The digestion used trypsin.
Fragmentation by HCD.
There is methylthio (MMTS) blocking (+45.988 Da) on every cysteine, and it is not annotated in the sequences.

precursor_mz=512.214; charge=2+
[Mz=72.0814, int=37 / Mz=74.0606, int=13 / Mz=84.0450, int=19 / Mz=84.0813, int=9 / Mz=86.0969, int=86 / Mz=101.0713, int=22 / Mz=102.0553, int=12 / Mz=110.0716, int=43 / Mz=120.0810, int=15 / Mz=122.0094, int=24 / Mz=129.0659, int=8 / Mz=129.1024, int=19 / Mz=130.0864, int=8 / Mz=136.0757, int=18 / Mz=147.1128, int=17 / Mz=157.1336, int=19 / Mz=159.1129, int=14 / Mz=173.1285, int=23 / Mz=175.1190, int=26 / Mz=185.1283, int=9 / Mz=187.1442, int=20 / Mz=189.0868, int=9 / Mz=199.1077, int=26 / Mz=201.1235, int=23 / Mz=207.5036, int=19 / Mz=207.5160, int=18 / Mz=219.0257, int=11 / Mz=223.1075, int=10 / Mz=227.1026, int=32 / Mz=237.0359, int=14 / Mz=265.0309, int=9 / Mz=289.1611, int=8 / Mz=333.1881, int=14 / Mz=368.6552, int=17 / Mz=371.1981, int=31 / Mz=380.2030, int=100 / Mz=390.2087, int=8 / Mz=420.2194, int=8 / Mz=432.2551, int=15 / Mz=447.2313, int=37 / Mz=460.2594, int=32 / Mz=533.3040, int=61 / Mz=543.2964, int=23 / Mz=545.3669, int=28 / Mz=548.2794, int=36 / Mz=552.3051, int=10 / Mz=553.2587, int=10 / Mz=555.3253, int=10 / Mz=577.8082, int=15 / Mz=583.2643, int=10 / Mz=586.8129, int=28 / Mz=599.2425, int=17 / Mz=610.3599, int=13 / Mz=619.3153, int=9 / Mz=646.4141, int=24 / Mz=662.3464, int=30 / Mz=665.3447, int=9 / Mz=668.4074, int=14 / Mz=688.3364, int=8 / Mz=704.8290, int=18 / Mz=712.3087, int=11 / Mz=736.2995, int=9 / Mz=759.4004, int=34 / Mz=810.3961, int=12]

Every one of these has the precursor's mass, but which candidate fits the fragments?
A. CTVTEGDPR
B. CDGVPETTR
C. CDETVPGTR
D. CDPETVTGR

Answer: D
Count the b and y ions that match: 1 for A, 4 for B, 5 for C and 8 for D.

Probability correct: 99%
What each peak is: y1 +R 175.12, y3 +TG 333.19, y4 +V 432.26, y5 +T 533.30, y6 +E 662.35, y7 +P 759.40, y7++ 380.20, b2 +CD 265.03, y7-H2O++ 371.20, a1 122.01, a2 237.04, imm V 72.08, imm T 74.06, imm E-H2O 84.05, imm E 102.06